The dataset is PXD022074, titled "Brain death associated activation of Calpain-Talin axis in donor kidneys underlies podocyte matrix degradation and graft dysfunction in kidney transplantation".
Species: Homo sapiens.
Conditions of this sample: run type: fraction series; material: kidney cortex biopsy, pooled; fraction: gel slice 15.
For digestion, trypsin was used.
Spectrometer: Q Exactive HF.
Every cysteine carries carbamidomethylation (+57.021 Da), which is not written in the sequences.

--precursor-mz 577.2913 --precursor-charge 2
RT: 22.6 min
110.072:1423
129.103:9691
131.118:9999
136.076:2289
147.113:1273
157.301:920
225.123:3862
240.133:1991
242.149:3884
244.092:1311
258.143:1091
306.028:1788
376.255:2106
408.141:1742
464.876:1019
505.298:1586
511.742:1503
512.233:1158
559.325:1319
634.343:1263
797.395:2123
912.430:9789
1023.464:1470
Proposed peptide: LQDYEEKTK, near certain, 99%
Chemical formula: C50H80N12O19
Matched intensity: 75%
Bonds covered: 6 of 8
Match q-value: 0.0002
Source protein: Ezrin (EZR, P15311)
Measured neutral mass: 1152.568 Da
Order not shown by the fragments: L1-Q2, K7-T8
Fragment annotation: y1 (147.11) | y3 (376.26) | y4 (505.30) | y5 (634.34) | y6 (797.40) | y7 (912.43) | b2 (242.15) | y1-H2O (129.10) | y8-NH3 (1023.46) | y8-H2O++ (511.74) | y8-NH3++ (512.23) | b2-NH3 (225.12) | int. EK-H2O (240.13) | int. QD (244.09) | int. EK (258.14) | int. DYE (408.14) | Imm-Y (136.08)